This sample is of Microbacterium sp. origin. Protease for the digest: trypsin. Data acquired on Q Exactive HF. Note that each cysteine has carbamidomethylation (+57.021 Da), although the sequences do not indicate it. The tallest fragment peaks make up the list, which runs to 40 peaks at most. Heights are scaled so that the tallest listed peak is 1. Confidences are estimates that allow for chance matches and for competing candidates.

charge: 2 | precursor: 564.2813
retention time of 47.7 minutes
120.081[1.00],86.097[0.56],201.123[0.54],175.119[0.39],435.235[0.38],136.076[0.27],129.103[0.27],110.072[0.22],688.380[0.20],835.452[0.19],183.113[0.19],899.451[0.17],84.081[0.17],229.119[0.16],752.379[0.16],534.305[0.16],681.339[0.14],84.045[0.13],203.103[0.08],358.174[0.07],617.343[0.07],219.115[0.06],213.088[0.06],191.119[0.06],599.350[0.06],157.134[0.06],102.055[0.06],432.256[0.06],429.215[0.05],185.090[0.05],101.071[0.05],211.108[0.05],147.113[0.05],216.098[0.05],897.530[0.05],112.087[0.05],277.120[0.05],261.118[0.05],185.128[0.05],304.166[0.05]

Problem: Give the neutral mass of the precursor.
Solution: 1126.548 Da, from (m/z − 1.00728) × 2.

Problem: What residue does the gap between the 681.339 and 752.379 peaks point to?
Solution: They sit 71.040 apart, and that matches alanine (A) (residue mass 71.037).

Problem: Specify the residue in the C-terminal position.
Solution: That is arginine (R).

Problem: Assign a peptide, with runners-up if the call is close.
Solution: EVFAM(ox)VPYR [99%]

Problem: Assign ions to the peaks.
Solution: 120.08 F immonium | 201.12 a2 | 175.12 y1 | 435.24 y3 | 136.08 Y immonium | 688.38 y6-CH4SO | 835.45 y7-CH4SO | 899.45 y7 | 229.12 b2 | 752.38 y6 | 534.31 y4 | 681.34 y5 | 84.05 E-H2O immonium | 358.17 b3-H2O | 617.34 y5-CH4SO | 219.12 internal FA | 191.12 internal FA-CO | 102.06 a1 | 429.22 b4-H2O | 211.11 b2-H2O | 112.09 R-NH3 immonium

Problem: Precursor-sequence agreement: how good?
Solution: Since the calculated m/z is 564.2813, the error works out to -0.1 ppm.

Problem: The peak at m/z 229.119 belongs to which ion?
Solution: m/z 229.119 corresponds to b2, i.e. the first 2 residues (EV), charge 1+.

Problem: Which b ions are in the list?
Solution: b2.

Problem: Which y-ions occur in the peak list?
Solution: y1, y3, y4, y5, y6 and y7.